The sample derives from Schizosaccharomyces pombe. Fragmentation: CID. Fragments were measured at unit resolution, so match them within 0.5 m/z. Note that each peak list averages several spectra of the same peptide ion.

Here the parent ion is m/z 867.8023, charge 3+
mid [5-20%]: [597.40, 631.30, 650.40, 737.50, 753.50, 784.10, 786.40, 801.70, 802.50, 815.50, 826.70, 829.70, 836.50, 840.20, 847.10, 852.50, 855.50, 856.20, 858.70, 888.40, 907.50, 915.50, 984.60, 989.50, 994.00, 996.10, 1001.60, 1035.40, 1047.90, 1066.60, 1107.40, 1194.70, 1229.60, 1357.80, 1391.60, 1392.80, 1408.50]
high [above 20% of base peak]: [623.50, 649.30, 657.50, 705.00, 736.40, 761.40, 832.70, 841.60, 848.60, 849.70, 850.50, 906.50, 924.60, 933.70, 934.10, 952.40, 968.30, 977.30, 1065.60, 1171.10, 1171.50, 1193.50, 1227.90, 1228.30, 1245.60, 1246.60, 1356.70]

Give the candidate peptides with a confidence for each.
* KPAAPNSLSTIIYPIEGLSPYQNK	confident, 99%

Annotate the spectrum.
b12^2+ at 597.40 | y11^2+ at 623.50 | y5-H2O at 631.30 | y5 at 649.30 | y5 isotope at 650.40 | y12^2+ at 705.00 | y6 at 736.40 | y6 isotope at 737.50 | y13^2+ or b8-H2O at 761.40 | b15^2+ at 784.10 | b16^2+ at 848.60 | y8-H2O at 888.40 | y8 at 906.50 | y8 isotope at 907.50 | b18^2+ at 933.70 | b19^2+ at 977.30 | y9 at 1035.40 | b21^2+ at 1107.40 | b22^2+ at 1171.10 | b12 at 1193.50 | b12 isotope at 1194.70 | b23^2+ at 1228.30 | y11 at 1245.60 | y11 isotope at 1246.60 | b13 at 1356.70 | b13 isotope at 1357.80 | y12 at 1408.50

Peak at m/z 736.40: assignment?
It is y6 at m/z 736.40: the last 6 residues (SPYQNK), charge 1+.

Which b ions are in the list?
b12, b13, b15, b16, b18, b19, b21, b22 and b23.

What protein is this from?
Replication factor A protein 1 (ssb1, Q92372), residues 168 to 191.